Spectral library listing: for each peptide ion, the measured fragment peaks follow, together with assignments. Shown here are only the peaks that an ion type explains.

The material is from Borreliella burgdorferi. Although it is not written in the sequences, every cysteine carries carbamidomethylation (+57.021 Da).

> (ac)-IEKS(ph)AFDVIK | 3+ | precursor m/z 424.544
120.081 693 imm F
129.102 487 y1-H2O
130.086 361 y1-NH3
147.113 426 y1
260.197 171 y2
263.103 92 int. FD
326.136 222 b5^2
399.671 85 b6^2
457.184 999 b7^2
651.265 130 b5
913.359 434 b7
1012.426 85 b8
Reliability: 90%